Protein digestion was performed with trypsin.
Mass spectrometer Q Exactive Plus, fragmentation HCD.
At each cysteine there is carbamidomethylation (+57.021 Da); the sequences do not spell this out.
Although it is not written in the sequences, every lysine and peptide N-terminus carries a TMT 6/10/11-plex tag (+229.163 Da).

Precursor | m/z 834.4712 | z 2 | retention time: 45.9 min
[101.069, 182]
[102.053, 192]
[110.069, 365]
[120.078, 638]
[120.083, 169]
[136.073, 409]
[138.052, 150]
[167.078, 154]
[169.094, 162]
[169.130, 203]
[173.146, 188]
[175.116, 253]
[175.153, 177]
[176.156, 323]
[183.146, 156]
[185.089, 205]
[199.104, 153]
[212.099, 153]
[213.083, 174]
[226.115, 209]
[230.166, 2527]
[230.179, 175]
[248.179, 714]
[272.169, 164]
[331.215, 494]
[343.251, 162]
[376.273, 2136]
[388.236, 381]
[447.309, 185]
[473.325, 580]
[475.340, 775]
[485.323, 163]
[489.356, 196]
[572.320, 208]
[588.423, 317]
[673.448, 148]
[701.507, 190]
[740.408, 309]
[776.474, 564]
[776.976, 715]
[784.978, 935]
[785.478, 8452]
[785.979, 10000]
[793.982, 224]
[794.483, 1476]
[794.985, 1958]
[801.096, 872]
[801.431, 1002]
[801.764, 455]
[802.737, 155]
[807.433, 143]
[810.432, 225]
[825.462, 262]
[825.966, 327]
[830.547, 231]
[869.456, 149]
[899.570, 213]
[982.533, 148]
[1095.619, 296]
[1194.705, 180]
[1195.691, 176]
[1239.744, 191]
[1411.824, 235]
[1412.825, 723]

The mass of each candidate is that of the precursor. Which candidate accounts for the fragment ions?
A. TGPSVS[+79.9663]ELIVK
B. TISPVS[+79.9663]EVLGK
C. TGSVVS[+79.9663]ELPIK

Answer: A

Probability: 98%
Labelled peaks: {"785.979": "p-H3PO4²⁺ M+1", "785.478": "p-H3PO4²⁺", "230.166": "whole tag", "376.273": "y1", "475.340": "y2", "331.215": "b1", "388.236": "b2", "825.966": "p-H2O²⁺ M+1", "588.423": "y3", "740.408": "b6-H3PO4", "1095.619": "b9-H3PO4", "825.462": "p-H2O²⁺", "830.547": "y5", "899.570": "y6-H3PO4", "572.320": "b4", "102.053": "immonium E", "1239.744": "y10-H3PO4", "701.507": "y4", "869.456": "b7-H3PO4", "982.533": "b8-H3PO4"}